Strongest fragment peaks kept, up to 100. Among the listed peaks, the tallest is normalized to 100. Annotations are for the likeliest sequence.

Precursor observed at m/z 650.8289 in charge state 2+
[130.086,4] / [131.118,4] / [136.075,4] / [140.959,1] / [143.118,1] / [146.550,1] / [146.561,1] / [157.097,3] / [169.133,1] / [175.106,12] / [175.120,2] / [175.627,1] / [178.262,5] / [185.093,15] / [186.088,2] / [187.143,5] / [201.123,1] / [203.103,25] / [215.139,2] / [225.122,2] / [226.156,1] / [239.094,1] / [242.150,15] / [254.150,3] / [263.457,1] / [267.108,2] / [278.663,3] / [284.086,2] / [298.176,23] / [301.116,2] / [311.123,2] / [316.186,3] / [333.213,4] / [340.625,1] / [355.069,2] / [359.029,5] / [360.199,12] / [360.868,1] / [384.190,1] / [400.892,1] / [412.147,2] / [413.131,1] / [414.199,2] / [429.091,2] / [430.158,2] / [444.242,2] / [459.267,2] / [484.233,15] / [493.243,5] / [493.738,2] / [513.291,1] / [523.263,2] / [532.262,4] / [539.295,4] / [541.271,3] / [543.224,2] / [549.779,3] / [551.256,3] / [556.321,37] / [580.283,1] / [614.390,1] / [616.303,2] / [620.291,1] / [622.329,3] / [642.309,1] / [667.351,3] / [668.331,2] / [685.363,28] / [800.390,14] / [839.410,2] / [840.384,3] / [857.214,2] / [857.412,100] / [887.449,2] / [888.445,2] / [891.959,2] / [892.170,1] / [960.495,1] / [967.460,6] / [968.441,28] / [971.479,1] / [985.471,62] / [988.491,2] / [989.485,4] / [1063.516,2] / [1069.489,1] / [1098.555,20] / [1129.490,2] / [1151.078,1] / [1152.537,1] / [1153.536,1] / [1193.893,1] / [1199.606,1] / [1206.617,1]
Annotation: [(175.120, "y1 +R"), (360.199, "y3 +GQ"), (459.267, "y4 +V"), (556.321, "y5 +P"), (685.363, "y6 +E"), (800.390, "y7 +D"), (857.412, "y8 +G"), (985.471, "y9 +Q"), (493.243, "y9 2+"), (1098.555, "y10 +I"), (549.779, "y10 2+"), (1199.606, "y11 +T"), (203.103, "b2 +TT"), (316.186, "b3 +I"), (444.242, "b4 +Q"), (539.295, "y5-NH3"), (667.351, "y6-H2O"), (668.331, "y6-NH3"), (840.384, "y8-NH3"), (967.460, "y9-H2O"), (968.441, "y9-NH3"), (541.271, "y10-NH3 2+"), (185.093, "b2-H2O"), (298.176, "b3-H2O"), (175.106, "a2"), (642.309, "parent-NH3 2+"), (157.097, "internal VG"), (186.088, "internal QG"), (187.143, "internal TI-CO"), (215.139, "internal TI"), (242.150, "internal IQ"), (254.150, "internal PVG"), (301.116, "internal QGD"), (414.199, "internal IQGD"), (430.158, "internal QGDE")]
Peptide candidates: {"TTIQGDEPVGQR": "firm, 99%"}
Formula: C53H89N17O21 | Error: +1.0 ppm | Share of listed intensity explained: 78% | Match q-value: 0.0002 | Protein's organism: Homo sapiens | Residues whose order the peaks leave open: G10-Q11

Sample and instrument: Organism(s): Homo sapiens. Recorded for this sample: clinical group: acute myeloid leukemia; extract: HLA-bound peptides (immunoprecipitation). Undigested sample; no protease applied. Precursor fragmentation: HCD.